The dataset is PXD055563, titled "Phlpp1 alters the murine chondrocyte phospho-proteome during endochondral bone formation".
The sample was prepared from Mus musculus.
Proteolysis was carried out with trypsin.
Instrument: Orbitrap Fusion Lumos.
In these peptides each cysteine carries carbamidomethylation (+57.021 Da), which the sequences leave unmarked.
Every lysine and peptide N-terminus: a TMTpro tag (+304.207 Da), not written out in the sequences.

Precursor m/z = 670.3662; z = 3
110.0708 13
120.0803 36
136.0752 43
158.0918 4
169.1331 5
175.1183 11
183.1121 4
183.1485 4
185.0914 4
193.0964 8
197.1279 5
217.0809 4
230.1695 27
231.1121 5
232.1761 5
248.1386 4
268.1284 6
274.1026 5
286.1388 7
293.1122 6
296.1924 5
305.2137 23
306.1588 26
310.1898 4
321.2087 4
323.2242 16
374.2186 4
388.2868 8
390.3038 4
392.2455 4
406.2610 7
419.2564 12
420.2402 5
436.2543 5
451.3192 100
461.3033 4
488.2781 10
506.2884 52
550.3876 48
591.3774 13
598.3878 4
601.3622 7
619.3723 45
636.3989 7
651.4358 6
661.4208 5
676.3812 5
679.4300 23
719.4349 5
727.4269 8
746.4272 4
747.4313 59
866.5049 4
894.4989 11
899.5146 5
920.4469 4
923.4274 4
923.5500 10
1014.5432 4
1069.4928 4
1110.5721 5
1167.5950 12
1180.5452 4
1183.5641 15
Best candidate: NSIQFTDGYEVK, 99%
Theoretical neutral mass: 2008.0763 Da | Protein: Ribosomal protein S6 kinase alpha-3 (Rps6ka3, P18654) | Organism: Mus musculus | Neutral mass: 2008.077 Da | Residues whose order the peaks leave open: none
Assignments:
110.0708 13 unknown
120.0803 36 imm F
136.0752 43 imm Y
158.0918 4 unknown
169.1331 5 unknown
175.1183 11 unknown
183.1121 4 unknown
183.1485 4 unknown
185.0914 4 unknown
193.0964 8 unknown
197.1279 5 unknown
217.0809 4 internal-TD
230.1695 27 unknown
231.1121 5 unknown
232.1761 5 unknown
248.1386 4 unknown
268.1284 6 unknown
274.1026 5 internal-TDG
286.1388 7 unknown
293.1122 6 internal-YE
296.1924 5 unknown
305.2137 23 tag ion
306.1588 26 unknown
310.1898 4 unknown
321.2087 4 unknown
323.2242 16 unknown
374.2186 4 unknown
388.2868 8 unknown
390.3038 4 unknown
392.2455 4 unknown
406.2610 7 unknown
419.2564 12 b1
420.2402 5 unknown
436.2543 5 unknown
451.3192 100 y1
461.3033 4 unknown
488.2781 10 b2-H2O
506.2884 52 b2
550.3876 48 y2
591.3774 13 a3
598.3878 4 unknown
601.3622 7 b3-H2O
619.3723 45 b3
636.3989 7 unknown
651.4358 6 unknown
661.4208 5 y3-H2O
676.3812 5 unknown
679.4300 23 y3
719.4349 5 a4
727.4269 8 unknown
746.4272 4 unknown
747.4313 59 b4
866.5049 4 a5
894.4989 11 b5
899.5146 5 y5
920.4469 4 unknown
923.4274 4 unknown
923.5500 10 unknown
1014.5432 4 y6
1069.4928 4 unknown
1110.5721 5 b7
1167.5950 12 b8
1180.5452 4 unknown
1183.5641 15 unknown